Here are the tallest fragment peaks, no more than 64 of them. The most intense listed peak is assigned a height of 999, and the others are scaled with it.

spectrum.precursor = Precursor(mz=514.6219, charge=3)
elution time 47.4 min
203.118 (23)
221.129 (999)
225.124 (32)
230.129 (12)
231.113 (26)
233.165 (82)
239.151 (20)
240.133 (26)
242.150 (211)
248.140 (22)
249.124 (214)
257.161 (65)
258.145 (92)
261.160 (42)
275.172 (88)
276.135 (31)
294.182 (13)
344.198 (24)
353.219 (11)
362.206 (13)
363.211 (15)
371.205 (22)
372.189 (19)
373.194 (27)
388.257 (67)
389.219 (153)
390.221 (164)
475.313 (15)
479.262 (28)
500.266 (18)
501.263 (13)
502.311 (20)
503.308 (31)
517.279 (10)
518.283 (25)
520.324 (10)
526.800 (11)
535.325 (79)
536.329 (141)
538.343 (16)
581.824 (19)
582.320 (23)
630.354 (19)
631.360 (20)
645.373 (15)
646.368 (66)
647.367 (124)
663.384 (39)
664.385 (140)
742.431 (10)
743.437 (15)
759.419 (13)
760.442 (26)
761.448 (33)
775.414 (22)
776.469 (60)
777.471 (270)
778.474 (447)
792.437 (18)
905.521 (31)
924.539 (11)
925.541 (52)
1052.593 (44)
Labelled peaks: 221.129 a2; 231.113 b2-H2O; 233.165 FL-CO internal; 240.133 y4²⁺; 242.150 LQ internal; 248.140 QF-CO internal; 249.124 b2; 261.160 FL internal; 276.135 QF internal; 294.182 y2; 344.198 b3-H2O; 362.206 b3; 371.205 QK(+57.02)G internal; 389.219 FLQ internal; 479.262 y4; 517.279 QFLQ internal; 518.283 y8-NH3²⁺; 526.800 y8²⁺; 582.320 y9-NH3²⁺; 647.367 y10²⁺; 664.385 y5; 775.414 y6-NH3; 792.437 y6; 905.521 y7; 1052.593 y8
Top candidate: TFLQFLQK(+57.02)GQFK
Confidence in the match: 0.75
Observed mass: 1540.844 Da

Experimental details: organism=Galleria mellonella. The peptides come from proteins digested with trypsin. Spectra were acquired on Q Exactive HF.